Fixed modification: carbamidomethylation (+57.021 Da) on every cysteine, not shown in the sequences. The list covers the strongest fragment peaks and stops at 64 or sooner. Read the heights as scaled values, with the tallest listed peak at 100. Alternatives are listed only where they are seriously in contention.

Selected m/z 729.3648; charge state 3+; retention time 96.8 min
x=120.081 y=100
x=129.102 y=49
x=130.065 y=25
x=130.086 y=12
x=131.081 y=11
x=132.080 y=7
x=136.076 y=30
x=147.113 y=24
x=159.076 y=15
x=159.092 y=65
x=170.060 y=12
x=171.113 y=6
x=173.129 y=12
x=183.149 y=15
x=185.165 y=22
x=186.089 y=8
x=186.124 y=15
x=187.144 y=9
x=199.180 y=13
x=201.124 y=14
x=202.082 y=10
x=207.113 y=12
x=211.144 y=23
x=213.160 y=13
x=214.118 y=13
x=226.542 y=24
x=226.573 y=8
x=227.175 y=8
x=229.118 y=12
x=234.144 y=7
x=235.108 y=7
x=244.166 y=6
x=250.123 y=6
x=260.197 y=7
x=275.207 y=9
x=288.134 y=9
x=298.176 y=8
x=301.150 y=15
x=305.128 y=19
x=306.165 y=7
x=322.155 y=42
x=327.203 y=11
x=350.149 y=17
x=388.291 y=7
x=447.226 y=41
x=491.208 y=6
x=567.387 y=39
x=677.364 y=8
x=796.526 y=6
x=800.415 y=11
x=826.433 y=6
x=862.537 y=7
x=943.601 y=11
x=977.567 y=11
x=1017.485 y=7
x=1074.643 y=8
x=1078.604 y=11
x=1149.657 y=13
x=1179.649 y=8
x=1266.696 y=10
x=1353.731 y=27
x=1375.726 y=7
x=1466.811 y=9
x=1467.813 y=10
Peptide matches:
1. WYWFQDGEMFTKPPILK [99%]
Modifications: none
Elemental formula: C108H148N22O25S
Calculated monoisotopic mass: 2185.0707 Da
Mass error: +0.9 ppm
Organism: Fervidobacterium pennivorans
Precursor neutral mass: 2185.073 Da
Order not shown by the fragments: W1-Y2, W3-Q5, D6-E8, T11-K12
Assignments: 120.081: Imm-F | 129.102: y1-H2O | 130.086: y1-NH3 | 136.076: Imm-Y | 147.113: y1 | 159.092: Imm-W | 187.144: y3²⁺ | 260.197: y2 | 322.155: a2 | 327.203: internal-TKP | 350.149: b2 | 567.387: y5 | 796.526: y7 | 943.601: y8 | 1074.643: y9 | 1375.726: y12
Likely also present: ASFSNVLLSSTTDFDIVIKK (3+), giving 159.076: b2 | 275.207: y2 | 388.291: y3 | 862.537: y7 | 977.567: y8 | 1266.696: y11 | 1353.731: y12 | 1466.811: y13

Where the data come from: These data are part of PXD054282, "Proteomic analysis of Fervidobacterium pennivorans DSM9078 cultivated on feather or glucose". Origin (species): Fervidobacterium pennivorans DSM 9078. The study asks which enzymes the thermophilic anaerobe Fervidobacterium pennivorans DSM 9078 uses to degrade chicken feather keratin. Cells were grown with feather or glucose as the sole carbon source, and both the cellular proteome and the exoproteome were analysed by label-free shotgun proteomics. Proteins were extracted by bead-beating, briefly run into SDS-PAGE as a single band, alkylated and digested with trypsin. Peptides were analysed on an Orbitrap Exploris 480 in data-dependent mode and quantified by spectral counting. Experimental condition: strain: DSM 9078; genome: CP003260. Digestion enzyme: trypsin. Acquired on Orbitrap Exploris 480.